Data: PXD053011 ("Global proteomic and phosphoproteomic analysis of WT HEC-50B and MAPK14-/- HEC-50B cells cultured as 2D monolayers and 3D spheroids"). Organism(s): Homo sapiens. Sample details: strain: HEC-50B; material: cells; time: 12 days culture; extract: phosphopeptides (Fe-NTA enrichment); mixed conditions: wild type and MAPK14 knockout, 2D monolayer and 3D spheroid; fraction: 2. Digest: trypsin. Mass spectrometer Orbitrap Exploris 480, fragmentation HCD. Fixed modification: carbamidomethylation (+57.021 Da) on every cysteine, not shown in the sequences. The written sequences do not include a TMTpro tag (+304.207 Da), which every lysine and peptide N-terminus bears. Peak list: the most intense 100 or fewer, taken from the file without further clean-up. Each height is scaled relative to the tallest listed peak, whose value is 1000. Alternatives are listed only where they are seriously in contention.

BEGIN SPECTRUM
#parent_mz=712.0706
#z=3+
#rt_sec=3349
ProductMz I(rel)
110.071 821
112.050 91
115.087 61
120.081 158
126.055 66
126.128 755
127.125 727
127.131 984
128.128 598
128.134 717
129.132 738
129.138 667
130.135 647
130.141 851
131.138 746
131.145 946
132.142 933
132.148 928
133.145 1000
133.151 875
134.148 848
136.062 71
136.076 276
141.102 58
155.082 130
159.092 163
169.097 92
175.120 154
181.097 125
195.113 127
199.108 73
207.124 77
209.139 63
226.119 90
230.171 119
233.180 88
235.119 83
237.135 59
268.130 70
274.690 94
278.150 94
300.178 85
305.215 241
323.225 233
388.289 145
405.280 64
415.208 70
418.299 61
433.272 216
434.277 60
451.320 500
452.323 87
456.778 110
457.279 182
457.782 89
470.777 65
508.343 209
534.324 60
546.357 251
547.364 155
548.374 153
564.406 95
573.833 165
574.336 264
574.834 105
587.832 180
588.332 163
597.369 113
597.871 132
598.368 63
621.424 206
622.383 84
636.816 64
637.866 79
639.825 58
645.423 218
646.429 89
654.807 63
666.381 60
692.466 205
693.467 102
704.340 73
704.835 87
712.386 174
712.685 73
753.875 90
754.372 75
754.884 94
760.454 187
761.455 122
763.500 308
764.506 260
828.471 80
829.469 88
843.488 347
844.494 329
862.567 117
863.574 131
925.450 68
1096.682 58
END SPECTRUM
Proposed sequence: QIVDT[+79.9663]PPHVAAGLK, firm
Mods: phosphorylation on T5
Elemental formula: C81[13C]14H159N20[15N]4O28P
Monoisotopic mass: 2133.1844 Da
Precursor error: +2.6 ppm
Intensity explained: 76%
Backbone bonds with an ion: 12 of 13
From protein: Splicing factor 45 (RBM17, Q96I25)
Taxon: Homo sapiens
Observed mass: 2133.190 Da
Ions assigned:
immonium H: 110.071
reporter: 126.128
reporter: 127.125
reporter: 127.131
reporter: 128.128
reporter: 128.134
reporter: 129.132
reporter: 129.138
reporter: 130.135
reporter: 130.141
reporter: 131.138
reporter: 131.145
reporter: 132.142
reporter: 132.148
reporter: 133.145
reporter: 133.151
reporter: 134.148
cleaved tag: 305.215
a1: 405.280
b1: 433.272
b1 M+1: 434.277
y1: 451.320
y1 M+1: 452.323
b2: 546.357
b2 M+1: 547.364
y2: 564.406
b8-H3PO4++: 587.832
b8-H3PO4++ M+1: 588.332
y9++: 597.369
y9++ M+1: 597.871
y9++ M+2: 598.368
y3: 621.424
b8++: 636.816
b3: 645.423
b3 M+1: 646.429
y4: 692.466
y4 M+1: 693.467
b4: 760.454
b4 M+1: 761.455
y5: 763.500
y5 M+1: 764.506
b5-H3PO4: 843.488
b5-H3PO4 M+1: 844.494
y6: 862.567
y8: 1096.682